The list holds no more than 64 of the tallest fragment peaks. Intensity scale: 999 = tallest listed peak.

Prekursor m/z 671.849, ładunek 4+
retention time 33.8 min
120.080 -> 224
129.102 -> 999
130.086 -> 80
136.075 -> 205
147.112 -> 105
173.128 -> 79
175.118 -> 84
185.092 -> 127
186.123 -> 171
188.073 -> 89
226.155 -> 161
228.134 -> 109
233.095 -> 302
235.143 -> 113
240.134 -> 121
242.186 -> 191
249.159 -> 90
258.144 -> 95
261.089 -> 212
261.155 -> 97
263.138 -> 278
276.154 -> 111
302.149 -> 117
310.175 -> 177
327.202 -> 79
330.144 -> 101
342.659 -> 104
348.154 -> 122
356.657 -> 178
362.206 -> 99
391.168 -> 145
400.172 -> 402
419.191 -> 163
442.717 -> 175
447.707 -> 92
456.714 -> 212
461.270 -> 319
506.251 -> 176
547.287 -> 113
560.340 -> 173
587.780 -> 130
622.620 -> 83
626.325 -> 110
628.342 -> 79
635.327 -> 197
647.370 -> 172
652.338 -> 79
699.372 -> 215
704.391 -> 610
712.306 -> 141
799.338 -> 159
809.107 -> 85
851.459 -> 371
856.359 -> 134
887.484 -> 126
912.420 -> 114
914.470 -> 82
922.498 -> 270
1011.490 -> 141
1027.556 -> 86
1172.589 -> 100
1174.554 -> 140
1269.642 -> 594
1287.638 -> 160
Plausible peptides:
#1 MEKGEHSIVYLKPSYAFGSVGKEK, probability 99%
Modifications: none
Elemental formula: C122H190N30O36S
Monoisotopic mass: 2683.3680 Da
Explained intensity: 80%
Bond coverage: 17 of 23
Species: Homo sapiens
Order not shown by the fragments: M1-E2, K3-H6, S14-Y15, G21-K22
Annotation:
imm. F: 120.080
y_1-H2O: 129.102
y_1-NH3: 130.086
imm. Y: 136.075
y_1: 147.112
int(PS): 185.092
int(KG): 186.123
int(KP): 226.155
a_2: 233.095
int(VY-CO): 235.143
int(LK): 242.186
y_2-H2O: 258.144
b_2: 261.089
int(VY): 263.138
y_2: 276.154
int(PSY-H2O): 330.144
int(PSY): 348.154
b_6^2+: 356.657
b_7-H2O^2+: 391.168
b_7^2+: 400.172
int(PSYA): 419.191
b_8-H2O^2+: 447.707
b_8^2+: 456.714
y_4: 461.270
b_9^2+: 506.251
y_5: 560.340
b_10^2+: 587.780
y_12-H2O^2+: 626.325
y_12^2+: 635.327
y_6: 647.370
y_13^2+: 699.372
y_7: 704.391
b_6: 712.306
b_7: 799.338
y_8: 851.459
b_8: 912.420
y_9: 922.498
b_9: 1011.490
y_11: 1172.589
b_10: 1174.554
y_12: 1269.642
b_11: 1287.638

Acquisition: Organism(s): Homo sapiens. The sample: clinical group: histologically normal; time: fetal; material: testis; extract: basic reversed-phase peptide fractionation; method: basic reversed-phase fractionation, LTQ Orbitrap Elite; fraction: 25. Cleavage enzyme: trypsin. Ion dissociation was performed by HCD.